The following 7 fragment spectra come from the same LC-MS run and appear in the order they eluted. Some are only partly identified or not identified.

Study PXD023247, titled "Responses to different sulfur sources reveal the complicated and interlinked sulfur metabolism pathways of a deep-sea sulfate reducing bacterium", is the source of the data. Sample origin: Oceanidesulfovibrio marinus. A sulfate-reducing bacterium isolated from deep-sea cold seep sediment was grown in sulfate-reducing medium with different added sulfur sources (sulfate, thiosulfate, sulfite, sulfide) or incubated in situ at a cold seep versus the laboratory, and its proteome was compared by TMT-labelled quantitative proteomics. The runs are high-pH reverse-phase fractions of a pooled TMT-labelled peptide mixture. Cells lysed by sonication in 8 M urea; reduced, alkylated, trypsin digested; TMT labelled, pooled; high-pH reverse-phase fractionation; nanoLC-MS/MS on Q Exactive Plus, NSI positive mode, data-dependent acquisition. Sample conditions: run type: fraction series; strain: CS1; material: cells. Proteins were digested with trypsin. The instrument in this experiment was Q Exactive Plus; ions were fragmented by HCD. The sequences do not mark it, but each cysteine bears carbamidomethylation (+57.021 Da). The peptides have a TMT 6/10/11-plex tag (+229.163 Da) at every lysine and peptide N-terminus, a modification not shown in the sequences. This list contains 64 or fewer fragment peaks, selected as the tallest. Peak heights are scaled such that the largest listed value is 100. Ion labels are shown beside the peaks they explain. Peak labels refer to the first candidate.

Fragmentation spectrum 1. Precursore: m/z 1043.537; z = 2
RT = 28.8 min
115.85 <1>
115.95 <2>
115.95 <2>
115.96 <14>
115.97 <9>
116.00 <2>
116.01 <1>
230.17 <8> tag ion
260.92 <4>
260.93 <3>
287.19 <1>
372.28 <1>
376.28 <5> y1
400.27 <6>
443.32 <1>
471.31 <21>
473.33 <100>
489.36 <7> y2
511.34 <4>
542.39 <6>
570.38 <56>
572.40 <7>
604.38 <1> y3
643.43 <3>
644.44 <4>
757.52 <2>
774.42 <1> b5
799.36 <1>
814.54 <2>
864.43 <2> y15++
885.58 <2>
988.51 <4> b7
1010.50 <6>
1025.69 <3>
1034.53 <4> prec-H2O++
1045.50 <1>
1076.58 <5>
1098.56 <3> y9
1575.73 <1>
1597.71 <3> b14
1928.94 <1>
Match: ENSTIVDGAGSAEDIK plus a sodium ion in place of a proton (+21.982 Da), site not determined, probability 40%

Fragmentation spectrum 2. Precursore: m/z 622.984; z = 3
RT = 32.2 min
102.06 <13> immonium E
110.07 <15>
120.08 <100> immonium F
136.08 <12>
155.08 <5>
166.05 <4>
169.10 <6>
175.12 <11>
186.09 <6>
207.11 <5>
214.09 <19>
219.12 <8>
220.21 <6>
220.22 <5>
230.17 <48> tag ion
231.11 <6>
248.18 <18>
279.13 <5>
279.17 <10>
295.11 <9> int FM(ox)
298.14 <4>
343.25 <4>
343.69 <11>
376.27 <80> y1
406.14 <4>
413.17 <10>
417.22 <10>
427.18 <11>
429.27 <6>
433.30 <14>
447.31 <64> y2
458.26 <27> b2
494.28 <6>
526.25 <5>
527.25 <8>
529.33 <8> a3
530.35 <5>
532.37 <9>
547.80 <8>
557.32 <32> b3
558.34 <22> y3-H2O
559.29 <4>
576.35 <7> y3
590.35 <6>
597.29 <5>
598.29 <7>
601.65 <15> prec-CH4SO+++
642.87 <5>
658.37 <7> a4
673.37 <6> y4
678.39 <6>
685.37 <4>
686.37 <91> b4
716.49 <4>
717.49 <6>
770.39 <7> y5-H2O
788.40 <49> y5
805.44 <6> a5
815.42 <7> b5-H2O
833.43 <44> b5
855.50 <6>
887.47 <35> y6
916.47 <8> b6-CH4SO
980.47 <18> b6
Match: NNVEFM(ox)VDD(-h2o)EAK, probability 65%; else NNVEFM(ox)VD(-h2o)DEAK, probability 10%; else NNVEFM(ox)VDDE(-h2o)AK, probability 10%
Protein match: Dissimilatory-type sulfite reductase subunit beta (dsrB, A0A6P1ZKV4); Protein's organism: Oceanidesulfovibrio marinus

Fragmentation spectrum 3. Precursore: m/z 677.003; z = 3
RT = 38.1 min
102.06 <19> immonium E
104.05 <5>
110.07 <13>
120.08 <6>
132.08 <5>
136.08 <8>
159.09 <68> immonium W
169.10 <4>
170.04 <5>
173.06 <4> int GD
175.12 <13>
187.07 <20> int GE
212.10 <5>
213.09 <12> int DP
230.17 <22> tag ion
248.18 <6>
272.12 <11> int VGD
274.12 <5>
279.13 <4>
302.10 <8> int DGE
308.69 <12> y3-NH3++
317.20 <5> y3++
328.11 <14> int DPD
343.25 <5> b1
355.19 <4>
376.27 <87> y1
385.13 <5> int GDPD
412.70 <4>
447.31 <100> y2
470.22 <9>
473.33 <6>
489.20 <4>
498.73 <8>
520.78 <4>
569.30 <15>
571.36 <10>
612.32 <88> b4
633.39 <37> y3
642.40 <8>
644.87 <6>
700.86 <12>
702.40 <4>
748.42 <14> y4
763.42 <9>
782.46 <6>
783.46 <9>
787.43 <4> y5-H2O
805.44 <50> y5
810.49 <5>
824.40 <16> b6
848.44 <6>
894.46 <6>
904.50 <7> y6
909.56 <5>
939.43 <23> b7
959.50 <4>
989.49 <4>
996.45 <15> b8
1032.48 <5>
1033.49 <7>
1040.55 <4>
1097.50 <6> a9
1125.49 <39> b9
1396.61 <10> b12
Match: ID(-h2o)GDPDDGEVGDWAK, probability 50%; else IDGD(-h2o)PDDGEVGDWAK, probability 40%
Protein match: Flavodoxin (DQK91_10335, A0A6P1ZH82); Protein's organism: Oceanidesulfovibrio marinus

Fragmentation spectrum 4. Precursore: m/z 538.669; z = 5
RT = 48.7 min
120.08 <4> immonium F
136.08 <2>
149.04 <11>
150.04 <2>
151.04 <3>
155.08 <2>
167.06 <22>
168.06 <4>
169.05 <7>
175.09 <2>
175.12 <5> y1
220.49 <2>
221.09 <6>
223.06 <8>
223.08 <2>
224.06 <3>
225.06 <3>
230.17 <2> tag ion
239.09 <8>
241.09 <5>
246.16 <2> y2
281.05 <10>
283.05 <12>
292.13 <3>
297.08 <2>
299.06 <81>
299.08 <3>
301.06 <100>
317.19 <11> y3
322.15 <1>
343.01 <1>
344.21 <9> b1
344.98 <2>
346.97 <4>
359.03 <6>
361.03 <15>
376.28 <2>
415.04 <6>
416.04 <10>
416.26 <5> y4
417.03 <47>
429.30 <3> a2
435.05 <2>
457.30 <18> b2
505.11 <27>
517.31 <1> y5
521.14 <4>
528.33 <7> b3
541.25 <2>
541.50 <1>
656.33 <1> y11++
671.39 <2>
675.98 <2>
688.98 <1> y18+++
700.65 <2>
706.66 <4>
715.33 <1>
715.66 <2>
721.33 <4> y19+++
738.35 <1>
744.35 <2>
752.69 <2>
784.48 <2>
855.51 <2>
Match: NLAPGLSTLEDFNRDDFTVAAR with a calcium ion in place of two protons (+37.947 Da); the site is not settled, probability 40%

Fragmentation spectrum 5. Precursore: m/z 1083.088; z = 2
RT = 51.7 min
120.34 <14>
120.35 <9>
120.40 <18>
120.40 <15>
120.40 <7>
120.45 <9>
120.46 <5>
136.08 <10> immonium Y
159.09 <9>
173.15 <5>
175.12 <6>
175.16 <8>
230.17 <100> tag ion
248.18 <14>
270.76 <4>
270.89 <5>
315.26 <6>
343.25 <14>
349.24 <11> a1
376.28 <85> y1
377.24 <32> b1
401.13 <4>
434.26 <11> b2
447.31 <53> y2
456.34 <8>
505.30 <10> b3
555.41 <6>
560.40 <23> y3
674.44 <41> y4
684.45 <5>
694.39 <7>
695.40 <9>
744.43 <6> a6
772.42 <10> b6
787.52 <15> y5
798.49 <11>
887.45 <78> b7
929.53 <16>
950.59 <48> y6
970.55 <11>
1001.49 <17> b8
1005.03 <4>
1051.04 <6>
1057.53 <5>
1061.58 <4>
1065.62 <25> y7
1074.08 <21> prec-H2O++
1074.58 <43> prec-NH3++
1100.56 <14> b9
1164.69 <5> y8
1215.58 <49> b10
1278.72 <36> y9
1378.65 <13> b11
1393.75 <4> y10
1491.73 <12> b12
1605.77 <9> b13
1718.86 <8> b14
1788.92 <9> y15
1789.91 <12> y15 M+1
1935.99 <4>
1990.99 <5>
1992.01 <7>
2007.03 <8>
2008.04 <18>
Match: FGAD(-h2o)GLDNVDYINLAK, probability 85%
Molecular formula: C93[13C]8H155N21[15N]2O29; Residues whose order the peaks leave open: D4-L6

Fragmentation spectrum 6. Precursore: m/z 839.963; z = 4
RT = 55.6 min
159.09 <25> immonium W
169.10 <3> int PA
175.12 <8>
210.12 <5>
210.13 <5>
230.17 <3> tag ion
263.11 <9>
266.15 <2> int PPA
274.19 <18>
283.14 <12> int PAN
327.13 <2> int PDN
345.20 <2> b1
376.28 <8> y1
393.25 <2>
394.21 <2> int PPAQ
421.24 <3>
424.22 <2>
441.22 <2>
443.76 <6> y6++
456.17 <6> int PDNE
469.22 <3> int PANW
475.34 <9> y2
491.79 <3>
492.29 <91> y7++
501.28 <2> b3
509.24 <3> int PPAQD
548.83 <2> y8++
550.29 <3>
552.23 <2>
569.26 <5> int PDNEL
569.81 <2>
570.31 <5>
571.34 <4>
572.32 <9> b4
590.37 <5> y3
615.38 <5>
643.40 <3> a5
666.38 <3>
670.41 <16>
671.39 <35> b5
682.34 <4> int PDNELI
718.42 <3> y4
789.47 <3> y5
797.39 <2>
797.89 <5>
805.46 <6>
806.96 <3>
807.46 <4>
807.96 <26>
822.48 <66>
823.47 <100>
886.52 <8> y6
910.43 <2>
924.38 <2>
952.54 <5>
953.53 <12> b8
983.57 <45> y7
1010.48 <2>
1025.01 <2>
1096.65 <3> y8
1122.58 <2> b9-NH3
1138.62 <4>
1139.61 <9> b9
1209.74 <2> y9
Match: N(deam)GVAVPANWPDNELIGNGVIIPPAQDVK, probability 98%
Molecular formula: C146[13C]8H244N36[15N]2O45; Protein match: Peroxiredoxin (DQK91_00535, A0A6P1ZPG7); Protein's organism: Oceanidesulfovibrio marinus; Residues whose order the peaks leave open: G2-V3, P6-N8, P10-V19

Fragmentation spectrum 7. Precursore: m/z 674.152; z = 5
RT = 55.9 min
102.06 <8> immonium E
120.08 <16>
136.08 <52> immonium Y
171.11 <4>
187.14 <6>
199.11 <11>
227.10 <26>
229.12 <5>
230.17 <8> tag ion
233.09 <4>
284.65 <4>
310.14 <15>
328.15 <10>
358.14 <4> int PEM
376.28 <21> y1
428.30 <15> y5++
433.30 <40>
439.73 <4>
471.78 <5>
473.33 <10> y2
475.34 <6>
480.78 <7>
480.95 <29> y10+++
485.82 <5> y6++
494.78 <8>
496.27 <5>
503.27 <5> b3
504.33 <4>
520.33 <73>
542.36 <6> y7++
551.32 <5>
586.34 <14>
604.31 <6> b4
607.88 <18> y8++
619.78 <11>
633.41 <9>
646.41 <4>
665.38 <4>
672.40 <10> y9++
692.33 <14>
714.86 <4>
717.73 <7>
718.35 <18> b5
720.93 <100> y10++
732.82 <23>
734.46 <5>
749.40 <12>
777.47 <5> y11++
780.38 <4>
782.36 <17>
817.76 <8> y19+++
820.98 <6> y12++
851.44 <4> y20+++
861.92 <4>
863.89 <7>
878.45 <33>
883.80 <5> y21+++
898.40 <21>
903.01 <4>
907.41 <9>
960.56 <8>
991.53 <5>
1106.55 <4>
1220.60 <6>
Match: EGSTNPTGQDPEVYSLPEMIDILRPK plus a sodium ion in place of a proton (+21.982 Da), site not determined, probability 90%